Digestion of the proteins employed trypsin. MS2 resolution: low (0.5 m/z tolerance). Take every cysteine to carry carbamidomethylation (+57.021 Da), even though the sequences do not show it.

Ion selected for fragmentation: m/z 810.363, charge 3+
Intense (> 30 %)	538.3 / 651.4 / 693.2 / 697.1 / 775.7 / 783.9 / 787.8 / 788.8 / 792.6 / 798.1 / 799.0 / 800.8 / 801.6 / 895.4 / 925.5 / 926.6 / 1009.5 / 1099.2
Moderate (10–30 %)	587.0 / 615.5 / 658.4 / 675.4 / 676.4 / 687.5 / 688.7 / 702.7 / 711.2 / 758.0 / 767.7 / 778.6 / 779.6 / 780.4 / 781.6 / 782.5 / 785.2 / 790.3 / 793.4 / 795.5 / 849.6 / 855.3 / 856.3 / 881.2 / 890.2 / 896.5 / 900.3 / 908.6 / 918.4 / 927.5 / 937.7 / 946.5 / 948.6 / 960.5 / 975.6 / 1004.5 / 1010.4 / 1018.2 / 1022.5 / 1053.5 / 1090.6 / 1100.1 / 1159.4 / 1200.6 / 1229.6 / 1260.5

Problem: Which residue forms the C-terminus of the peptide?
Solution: Arginine, written R.

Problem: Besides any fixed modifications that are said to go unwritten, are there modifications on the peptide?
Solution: Yes, namely oxidation on M19.

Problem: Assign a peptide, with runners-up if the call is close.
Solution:
1) TMTEAAHIPTFGYNDEIDM[Oxidation]TR (very strong, 99%)

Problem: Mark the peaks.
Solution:
538.3 → y4
587.0 → y9++
615.5 → y10++
651.4 → y5
711.2 → b13++
780.4 → y6
787.8 → y13++
890.2 → b16++
895.4 → y7
896.5 → y7 M+1
937.7 → b17-H2O++
946.5 → b17++
948.6 → y16++
1009.5 → y8
1010.4 → y8 M+1
1053.5 → b10
1099.2 → y19++
1200.6 → b11
1229.6 → y10

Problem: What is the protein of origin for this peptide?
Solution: Dihydrolipoamide acetyltransferase component of pyruvate dehydrogenase complex (A0A8W8IKB9), residues 273 to 293 (not unique: other genes encoding it, 3).

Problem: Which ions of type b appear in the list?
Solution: b10, b11, b13, b16 and b17.

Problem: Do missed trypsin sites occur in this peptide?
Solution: Missed cleavages: none.